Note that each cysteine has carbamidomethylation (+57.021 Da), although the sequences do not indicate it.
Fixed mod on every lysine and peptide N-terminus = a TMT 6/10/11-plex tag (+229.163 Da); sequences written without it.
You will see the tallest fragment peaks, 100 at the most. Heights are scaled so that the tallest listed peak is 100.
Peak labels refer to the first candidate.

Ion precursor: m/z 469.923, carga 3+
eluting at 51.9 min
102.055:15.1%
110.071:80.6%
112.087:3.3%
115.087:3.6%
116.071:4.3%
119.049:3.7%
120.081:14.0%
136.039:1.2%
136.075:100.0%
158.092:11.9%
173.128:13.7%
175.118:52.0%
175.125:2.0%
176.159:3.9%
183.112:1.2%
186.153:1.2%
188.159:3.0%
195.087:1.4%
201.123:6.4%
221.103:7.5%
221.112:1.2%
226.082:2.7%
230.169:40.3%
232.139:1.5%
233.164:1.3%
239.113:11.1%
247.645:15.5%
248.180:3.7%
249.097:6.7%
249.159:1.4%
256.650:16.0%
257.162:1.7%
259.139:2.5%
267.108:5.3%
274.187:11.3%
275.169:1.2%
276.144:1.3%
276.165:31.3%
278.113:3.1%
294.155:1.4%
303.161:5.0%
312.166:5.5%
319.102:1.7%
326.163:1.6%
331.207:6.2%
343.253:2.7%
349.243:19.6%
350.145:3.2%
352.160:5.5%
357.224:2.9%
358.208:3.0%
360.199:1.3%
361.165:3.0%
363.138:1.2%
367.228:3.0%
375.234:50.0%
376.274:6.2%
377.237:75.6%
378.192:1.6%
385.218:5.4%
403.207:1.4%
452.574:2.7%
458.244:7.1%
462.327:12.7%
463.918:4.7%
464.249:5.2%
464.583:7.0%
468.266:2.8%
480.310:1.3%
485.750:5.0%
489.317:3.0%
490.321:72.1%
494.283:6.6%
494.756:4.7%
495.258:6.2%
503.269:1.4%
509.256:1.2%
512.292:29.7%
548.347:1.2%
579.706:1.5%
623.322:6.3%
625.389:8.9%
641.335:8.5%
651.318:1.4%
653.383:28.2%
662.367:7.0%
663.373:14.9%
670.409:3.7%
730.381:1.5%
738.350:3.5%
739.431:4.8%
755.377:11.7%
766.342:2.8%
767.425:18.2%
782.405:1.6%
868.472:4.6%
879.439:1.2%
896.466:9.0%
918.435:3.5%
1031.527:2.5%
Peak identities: Imm-E = 102.055, Imm-H = 110.071, Imm-R-NH3 = 112.087, Imm-F = 120.081, Imm-Y = 136.075, y1-NH3+ = 158.092, int TV-CO = 173.128, y1+ = 175.118, int TV-H2O = 183.112, int TV = 201.123, int HT-H2O = 221.103, intact tag = 230.169, int HT = 239.113, y4-H2O++ = 247.645, int EH-H2O = 249.097, y4++ = 256.650, y2-NH3+ = 257.162, int EH = 267.108, y2+ = 274.187, int YN = 278.113, y5-H2O++ = 312.166, a1+ = 349.243, y3-H2O+ = 357.224, y3-NH3+ = 358.208, y3+ = 375.234, b1+ = 377.237, y6++ = 378.192, a2+ = 462.327, precursor-H2O+++ = 463.918, precursor-NH3+++ = 464.249, precursor-NH3+++ M+1 = 464.583, b2+ = 490.321, y4-H2O+ = 494.283, y4+ = 512.292, y5-H2O+ = 623.322, a3+ = 625.389, y5+ = 641.335, b3+ = 653.383, y6-NH3+ = 738.350, a4+ = 739.431, y6+ = 755.377, b4+ = 767.425, a5+ = 868.472, b5-NH3+ = 879.439, b5+ = 896.466, y7+ = 918.435, y8+ = 1031.527
First choice: FLYNEHTVR - 0.99
Formula: C62[13C]4H99N16[15N]O17
Share of listed intensity explained: 81%
Cleavages seen: 8 of 8
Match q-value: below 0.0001
Protein: Isoleucine--tRNA ligase, cytoplasmic (Iars1, Q8BU30)
Position in protein: 678-686
Protein's organism: Mus musculus
Residues the ladder does not order: none

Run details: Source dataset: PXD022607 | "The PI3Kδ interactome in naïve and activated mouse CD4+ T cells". The sample comes from Mus musculus. Digestion: trypsin. For these measurements the instrument was Q Exactive Plus and fragmentation was done by HCD.